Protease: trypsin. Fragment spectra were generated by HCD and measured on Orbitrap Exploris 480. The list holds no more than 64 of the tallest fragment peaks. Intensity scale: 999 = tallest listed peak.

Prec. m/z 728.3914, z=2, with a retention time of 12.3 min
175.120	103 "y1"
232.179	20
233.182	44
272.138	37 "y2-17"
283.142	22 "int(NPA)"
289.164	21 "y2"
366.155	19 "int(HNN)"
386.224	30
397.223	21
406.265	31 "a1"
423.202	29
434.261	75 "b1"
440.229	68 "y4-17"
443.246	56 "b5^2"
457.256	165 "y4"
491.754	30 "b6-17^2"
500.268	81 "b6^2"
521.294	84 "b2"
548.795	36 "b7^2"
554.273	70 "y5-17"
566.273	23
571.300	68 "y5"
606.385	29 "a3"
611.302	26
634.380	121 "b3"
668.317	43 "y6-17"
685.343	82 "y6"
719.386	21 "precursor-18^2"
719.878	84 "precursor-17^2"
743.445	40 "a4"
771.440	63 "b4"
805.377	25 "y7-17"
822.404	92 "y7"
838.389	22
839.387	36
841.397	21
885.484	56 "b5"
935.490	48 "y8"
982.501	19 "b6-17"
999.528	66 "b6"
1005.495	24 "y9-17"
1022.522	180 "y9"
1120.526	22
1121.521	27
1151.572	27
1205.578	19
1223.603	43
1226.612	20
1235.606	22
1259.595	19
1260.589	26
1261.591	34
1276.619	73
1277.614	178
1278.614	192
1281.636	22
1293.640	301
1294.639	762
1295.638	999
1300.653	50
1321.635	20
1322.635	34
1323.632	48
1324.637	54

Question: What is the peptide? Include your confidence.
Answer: [+304.2071]-ESLHNNPANR (confidence 99%)

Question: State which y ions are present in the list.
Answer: y1, y2, y4, y5, y6, y7, y8 and y9.

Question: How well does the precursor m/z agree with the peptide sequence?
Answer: The m/z calculates to 728.3848, so the error is +9.0 ppm.

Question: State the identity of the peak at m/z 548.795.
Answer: For m/z 548.795, the assignment is b7^2: the first 7 residues (ESLHNNP), charge 2+.

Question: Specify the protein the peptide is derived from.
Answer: Voltage-dependent calcium channel gamma-3 subunit (Cacng3, Q9JJV5), residues 301 to 310.